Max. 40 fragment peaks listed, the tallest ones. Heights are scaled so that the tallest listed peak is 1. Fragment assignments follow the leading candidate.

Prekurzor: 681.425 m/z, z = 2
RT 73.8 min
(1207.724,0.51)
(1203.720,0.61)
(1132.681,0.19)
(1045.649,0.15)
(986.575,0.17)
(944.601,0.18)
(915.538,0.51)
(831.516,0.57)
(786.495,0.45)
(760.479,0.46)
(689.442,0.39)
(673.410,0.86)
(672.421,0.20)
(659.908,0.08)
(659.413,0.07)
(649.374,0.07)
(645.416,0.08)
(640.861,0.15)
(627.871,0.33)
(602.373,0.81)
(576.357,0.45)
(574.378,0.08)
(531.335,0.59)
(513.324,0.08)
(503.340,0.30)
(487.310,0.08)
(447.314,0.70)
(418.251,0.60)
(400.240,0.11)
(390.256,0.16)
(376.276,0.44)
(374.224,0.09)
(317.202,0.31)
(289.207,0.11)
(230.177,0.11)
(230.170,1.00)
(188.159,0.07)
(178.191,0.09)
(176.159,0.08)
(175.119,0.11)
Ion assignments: 376.276: y_1; 447.314: y_2; 576.357: y_3; 689.442: y_4; 760.479: y_5; 831.516: y_6; 944.601: y_7; 1045.649: y_8; 317.202: b_1; 418.251: b_2; 531.335: b_3; 602.373: b_4; 673.410: b_5; 786.495: b_6; 915.538: b_7; 986.575: b_8; 400.240: b_2-18; 513.324: b_3-18; 289.207: a_1; 390.256: a_2; 503.340: a_3; 574.378: a_4; 645.416: a_5; 672.421: precursor-18^2; 230.170: tag ion
Proposed peptides:
* [TMT6plex]-STIAALEAK[TMT6plex] | 0.99
Formula: C55[13C]8H110N12[15N]2O18 | Backbone bonds with an ion: 8 of 8 | Source protein: Myosin-11 (MYH11, P35749) | Protein positions: 1814-1822 | Measured neutral mass: 1360.835 Da

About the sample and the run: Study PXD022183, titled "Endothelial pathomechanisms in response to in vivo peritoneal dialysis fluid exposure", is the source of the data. In terms of species, the sample is from Homo sapiens. Peptides were produced with trypsin as the protease. Mass spectrometer: Q Exactive. Fragmentation method: HCD.